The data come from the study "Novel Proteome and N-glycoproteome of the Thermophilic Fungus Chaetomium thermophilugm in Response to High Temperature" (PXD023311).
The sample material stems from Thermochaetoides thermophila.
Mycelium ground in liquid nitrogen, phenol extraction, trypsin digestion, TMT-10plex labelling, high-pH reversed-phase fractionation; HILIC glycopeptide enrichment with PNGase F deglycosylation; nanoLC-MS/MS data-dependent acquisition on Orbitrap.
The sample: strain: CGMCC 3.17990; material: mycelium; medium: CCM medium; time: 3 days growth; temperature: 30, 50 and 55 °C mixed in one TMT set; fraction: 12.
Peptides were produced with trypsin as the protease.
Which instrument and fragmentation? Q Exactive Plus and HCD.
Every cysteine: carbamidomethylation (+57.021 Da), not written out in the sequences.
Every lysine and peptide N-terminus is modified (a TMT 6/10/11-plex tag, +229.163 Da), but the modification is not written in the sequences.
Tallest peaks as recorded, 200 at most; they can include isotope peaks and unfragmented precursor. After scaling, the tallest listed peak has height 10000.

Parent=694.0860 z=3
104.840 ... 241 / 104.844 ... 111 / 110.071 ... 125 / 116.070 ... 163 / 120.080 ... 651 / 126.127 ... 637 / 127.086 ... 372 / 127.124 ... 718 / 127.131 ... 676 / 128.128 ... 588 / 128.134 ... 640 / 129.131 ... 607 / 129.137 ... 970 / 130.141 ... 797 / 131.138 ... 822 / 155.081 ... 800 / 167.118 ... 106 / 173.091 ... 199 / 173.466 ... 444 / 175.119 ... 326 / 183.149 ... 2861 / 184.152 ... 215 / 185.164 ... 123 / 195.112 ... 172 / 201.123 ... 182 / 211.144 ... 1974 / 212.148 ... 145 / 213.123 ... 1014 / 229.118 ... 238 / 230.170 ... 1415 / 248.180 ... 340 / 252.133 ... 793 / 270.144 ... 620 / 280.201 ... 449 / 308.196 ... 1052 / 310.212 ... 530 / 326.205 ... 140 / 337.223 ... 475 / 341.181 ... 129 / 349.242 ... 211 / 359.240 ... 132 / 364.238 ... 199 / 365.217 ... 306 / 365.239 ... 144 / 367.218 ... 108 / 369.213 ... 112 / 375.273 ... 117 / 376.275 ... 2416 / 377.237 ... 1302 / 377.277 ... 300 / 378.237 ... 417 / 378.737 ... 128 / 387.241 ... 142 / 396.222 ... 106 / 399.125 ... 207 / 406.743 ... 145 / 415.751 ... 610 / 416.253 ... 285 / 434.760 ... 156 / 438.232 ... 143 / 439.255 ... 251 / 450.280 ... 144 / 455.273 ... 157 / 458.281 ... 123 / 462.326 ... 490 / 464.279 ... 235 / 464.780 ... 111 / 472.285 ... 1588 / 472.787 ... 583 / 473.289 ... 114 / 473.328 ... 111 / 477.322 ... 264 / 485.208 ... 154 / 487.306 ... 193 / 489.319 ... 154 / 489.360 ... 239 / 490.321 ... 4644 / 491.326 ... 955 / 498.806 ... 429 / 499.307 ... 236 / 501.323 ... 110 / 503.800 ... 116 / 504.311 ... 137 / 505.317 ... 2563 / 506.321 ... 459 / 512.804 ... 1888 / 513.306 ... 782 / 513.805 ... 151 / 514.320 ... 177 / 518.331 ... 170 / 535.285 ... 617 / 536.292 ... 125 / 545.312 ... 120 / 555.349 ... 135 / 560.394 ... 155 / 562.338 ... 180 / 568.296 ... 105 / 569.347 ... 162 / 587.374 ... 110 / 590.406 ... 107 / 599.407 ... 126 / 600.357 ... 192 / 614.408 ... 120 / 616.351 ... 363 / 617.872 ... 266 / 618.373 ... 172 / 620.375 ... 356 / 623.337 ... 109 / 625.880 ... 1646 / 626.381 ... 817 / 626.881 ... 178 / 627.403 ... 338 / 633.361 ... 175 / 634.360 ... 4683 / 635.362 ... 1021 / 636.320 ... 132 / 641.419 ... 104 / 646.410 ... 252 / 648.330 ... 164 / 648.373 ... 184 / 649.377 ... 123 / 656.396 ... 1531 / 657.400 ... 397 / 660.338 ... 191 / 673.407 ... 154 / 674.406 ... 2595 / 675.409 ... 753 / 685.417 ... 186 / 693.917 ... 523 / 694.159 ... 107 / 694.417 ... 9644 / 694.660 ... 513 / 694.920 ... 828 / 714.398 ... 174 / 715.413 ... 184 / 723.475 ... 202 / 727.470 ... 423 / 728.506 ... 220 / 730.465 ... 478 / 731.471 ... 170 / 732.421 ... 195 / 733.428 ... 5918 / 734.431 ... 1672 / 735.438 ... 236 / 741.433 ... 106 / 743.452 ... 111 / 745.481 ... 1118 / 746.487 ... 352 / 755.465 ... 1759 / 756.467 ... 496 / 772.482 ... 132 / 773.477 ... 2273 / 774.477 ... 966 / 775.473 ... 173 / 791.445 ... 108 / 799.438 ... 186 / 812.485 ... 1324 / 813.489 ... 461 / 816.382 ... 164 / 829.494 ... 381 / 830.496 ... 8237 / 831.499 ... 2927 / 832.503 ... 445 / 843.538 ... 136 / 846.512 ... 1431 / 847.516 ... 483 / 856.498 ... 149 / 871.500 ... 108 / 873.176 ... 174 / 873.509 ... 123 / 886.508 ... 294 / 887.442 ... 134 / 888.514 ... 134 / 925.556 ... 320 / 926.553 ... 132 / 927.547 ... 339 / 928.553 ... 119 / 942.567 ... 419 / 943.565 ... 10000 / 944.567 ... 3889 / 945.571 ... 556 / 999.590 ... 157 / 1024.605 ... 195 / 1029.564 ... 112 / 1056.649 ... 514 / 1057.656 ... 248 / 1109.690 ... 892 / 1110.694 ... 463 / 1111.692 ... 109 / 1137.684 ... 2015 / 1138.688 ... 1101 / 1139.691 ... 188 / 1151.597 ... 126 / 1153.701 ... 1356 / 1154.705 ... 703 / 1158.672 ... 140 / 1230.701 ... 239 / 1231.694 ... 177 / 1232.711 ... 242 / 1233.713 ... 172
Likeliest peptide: FIPSVGPPLPIVEEK (prob. 99%)
Elemental formula: C94[13C]8H164N18[15N]2O25 | Calculated mass: 2079.2386 Da | Precursor error: -1.1 ppm | Intensity explained: 75% | Measured neutral mass: 2079.236 Da | Order taken from the database: none
Identified fragments:
120.080 → immonium F
126.127 → reporter ion
127.086 → int. GP-CO
127.124 → reporter ion
127.131 → reporter ion
128.128 → reporter ion
128.134 → reporter ion
129.131 → reporter ion
129.137 → reporter ion
130.141 → reporter ion
131.138 → reporter ion
155.081 → int. GP
167.118 → int. PP-CO
183.149 → int. IP-CO
184.152 → int. IP-CO M+1
195.112 → int. PP
201.123 → int. VE-CO
211.144 → int. IP
212.148 → int. IP M+1
229.118 → int. VE
230.170 → cleaved tag
252.133 → int. GPP
308.196 → int. PPL
310.212 → int. PIV
341.181 → int. PSVG
349.242 → a1
365.217 → int. GPPL
367.218 → y4++
376.275 → y1
377.237 → b1
377.277 → y1 M+1
438.232 → int. PSVGP
439.255 → int. PIVE
462.326 → a2
472.285 → y6++
472.787 → y6++ M+1
473.289 → y6++ M+2
487.306 → y2-H2O
490.321 → b2
491.326 → b2 M+1
505.317 → y2
506.321 → y2 M+1
518.331 → int. PPLPI
535.285 → int. PSVGPP
536.292 → int. PSVGPP M+1
568.296 → int. PIVEE
587.374 → b3
616.351 → y3-H2O
625.880 → y9++
626.381 → y9++ M+1
626.881 → y9++ M+2
634.360 → y3
635.362 → y3 M+1
646.410 → a4
656.396 → b4-H2O
657.400 → b4-H2O M+1
674.406 → b4
675.409 → b4 M+1
715.413 → y4-H2O
733.428 → y4
734.431 → y4 M+1
735.438 → y4 M+2
745.481 → a5
746.487 → a5 M+1
755.465 → b5-H2O
756.467 → b5-H2O M+1
773.477 → b5
774.477 → b5 M+1
812.485 → b6-H2O
813.489 → b6-H2O M+1
830.496 → b6
831.499 → b6 M+1
832.503 → b6 M+2
846.512 → y5
847.516 → y5 M+1
925.556 → y6-H2O
926.553 → y6-H2O M+1
927.547 → b7
928.553 → b7 M+1
943.565 → y6
944.567 → y6 M+1
945.571 → y6 M+2
1024.605 → b8
1056.649 → y7
1057.656 → y7 M+1
1109.690 → a9
1110.694 → a9 M+1
1111.692 → a9 M+2
1137.684 → b9
1138.688 → b9 M+1
1139.691 → b9 M+2
1153.701 → y8
1154.705 → y8 M+1